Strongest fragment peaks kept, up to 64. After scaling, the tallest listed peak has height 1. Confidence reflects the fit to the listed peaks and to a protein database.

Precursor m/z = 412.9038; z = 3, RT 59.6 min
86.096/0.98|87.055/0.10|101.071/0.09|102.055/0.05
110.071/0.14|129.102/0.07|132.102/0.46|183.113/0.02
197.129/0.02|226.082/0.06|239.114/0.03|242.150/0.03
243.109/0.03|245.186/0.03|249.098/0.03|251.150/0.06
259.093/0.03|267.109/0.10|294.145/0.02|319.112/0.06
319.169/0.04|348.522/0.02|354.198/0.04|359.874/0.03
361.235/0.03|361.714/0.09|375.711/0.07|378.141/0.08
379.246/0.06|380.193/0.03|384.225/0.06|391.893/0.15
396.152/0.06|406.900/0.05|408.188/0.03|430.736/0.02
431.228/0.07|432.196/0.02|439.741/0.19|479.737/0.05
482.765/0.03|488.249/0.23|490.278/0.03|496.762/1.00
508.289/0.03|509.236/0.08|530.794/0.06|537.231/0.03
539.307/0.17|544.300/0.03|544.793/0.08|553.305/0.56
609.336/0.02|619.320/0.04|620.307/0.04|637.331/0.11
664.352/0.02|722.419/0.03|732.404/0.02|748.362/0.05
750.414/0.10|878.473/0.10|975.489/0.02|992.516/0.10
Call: KLHEEIQNLI
Confidence: near certain, 99%
Elemental formula: C55H93N15O17
Precursor mass error: +1.8 ppm
Bond coverage: 7 of 9
From protein: Telomeric repeat-binding factor 1 (TERF1, P54274)
Observed mass: 1235.690 Da
Peak annotations:
132.102 → y1
245.186 → y2
379.246 → b3
508.289 → b4
637.331 → b5
319.169 → b5++
750.414 → b6
375.711 → b6++
878.473 → b7
439.741 → b7++
992.516 → b8
496.762 → b8++
553.305 → b9++
361.235 → b3-H2O
490.278 → b4-H2O
619.320 → b5-H2O
620.307 → b5-NH3
732.404 → b6-H2O
430.736 → b7-H2O++
431.228 → b7-NH3++
975.489 → b8-NH3
488.249 → b8-NH3++
544.300 → b9-H2O++
544.793 → b9-NH3++
609.336 → a5
722.419 → a6
406.900 → precursor-H2O+++
239.114 → int HE-CO
242.150 → int IQ
243.109 → int QN
249.098 → int HE-H2O
251.150 → int LH
259.093 → int EE
267.109 → int HE
378.141 → int HEE-H2O
380.193 → int LHE
396.152 → int HEE
509.236 → int LHEE
86.096 → immonium L/I
87.055 → immonium N
101.071 → immonium Q
102.055 → immonium E
110.071 → immonium H

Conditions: The biological material was derived from Homo sapiens. Sample conditions: run type: fraction series; strain: SK-N-MC expressing HLA-A*02:01; material: cells; health: Ewing sarcoma; treatment: interferon gamma; dose: 100 IU/mL; time: 24 h; extract: HLA class I peptides (bb7.2 immunoprecipitation); fraction: 3. Prep note: protease digestion skipped. Acquired on Orbitrap Fusion with HCD.